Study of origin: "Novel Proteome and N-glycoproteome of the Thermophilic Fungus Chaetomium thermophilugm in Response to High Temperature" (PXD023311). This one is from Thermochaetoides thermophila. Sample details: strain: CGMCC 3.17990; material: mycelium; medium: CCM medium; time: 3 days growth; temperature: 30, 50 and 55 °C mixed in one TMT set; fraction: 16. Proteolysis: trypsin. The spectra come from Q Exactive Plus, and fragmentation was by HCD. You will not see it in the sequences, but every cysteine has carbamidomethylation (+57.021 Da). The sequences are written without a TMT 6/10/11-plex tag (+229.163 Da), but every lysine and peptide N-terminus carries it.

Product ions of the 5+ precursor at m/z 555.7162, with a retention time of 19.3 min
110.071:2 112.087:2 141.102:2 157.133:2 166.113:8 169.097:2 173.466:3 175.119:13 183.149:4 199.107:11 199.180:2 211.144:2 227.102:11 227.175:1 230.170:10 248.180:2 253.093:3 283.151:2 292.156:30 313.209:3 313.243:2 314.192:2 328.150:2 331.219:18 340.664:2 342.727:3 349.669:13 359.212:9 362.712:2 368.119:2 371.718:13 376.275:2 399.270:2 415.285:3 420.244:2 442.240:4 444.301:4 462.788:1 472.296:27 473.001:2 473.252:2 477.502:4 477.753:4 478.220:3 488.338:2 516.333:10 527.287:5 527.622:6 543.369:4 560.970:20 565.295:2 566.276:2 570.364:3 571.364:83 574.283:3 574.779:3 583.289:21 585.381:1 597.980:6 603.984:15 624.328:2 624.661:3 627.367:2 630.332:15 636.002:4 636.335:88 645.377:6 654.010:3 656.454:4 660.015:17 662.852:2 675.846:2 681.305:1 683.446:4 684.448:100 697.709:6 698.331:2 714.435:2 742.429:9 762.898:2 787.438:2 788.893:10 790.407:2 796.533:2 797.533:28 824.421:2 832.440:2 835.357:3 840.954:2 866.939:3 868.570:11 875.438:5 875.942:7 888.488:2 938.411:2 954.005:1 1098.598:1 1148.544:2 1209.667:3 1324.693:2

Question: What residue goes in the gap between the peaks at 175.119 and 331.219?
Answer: With a residue mass of 156.101, arginine (R) matches the gap of 156.100.

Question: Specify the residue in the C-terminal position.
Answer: Residue: arginine (R).

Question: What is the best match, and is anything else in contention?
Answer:
1. EIVILAPETGKPIAADDHDRR (0.99)

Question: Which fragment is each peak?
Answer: 110.071 is Imm-H; 112.087 is Imm-R-NH3; 141.102 is internal AP-CO; 166.113 is y(2)++; 169.097 is internal AP; 175.119 is y(1); 183.149 is internal PI-CO; 199.107 is internal PE-CO; 199.180 is internal IL-CO; 211.144 is internal PI; 227.102 is internal PE; 227.175 is internal IL; 230.170 is cleaved tag; 253.093 is internal DH; 283.151 is y(4)-H2O++; 292.156 is y(4)++; 313.209 is y(2)-H2O; 314.192 is y(2)-NH3; 328.150 is internal PET; 331.219 is y(2); 340.664 is y(5)-H2O++; 349.669 is y(5)++; 359.212 is b(1); 368.119 is internal DDH; 415.285 is internal GK; 444.301 is a(2); 472.296 is b(2); 478.220 is y(8)++; 516.333 is internal TGK; 527.287 is y(12)+++; 527.622 is y(12)+++ iso1; 543.369 is a(3); 560.970 is y(13)+++; 565.295 is y(4)-H2O; 566.276 is y(4)-NH3; 571.364 is b(3); 574.283 is y(10)-H2O++; 574.779 is y(10)-NH3++; 583.289 is y(10)++; 603.984 is y(14)+++; 636.335 is y(15)+++; 645.377 is internal ETGK; 656.454 is a(4); 660.015 is y(16)+++; 681.305 is y(5)-NH3; 684.448 is b(4); 697.709 is y(17)+++; 698.331 is y(5); 742.429 is internal PETGK; 797.533 is b(5); 832.440 is y(13)-NH3++; 840.954 is y(13)++; 868.570 is b(6); 938.411 is y(8)-NH3; 954.005 is y(15)++; 1148.544 is y(10)-NH3

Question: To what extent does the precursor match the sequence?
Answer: Calculated m/z: 555.7171; error: -1.7 ppm.

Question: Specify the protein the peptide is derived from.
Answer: Xylosidase-like protein (CTHT_0011440, G0S0W1, Chaetomium thermophilum), residues 205 to 225.

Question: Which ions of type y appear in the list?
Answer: y1, y2, y4, y5, y8, y10, y12, y13, y14, y15, y16 and y17.

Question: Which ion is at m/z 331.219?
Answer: The signal at m/z 331.219 is annotated y(2): the last 2 residues (RR), charge 1+.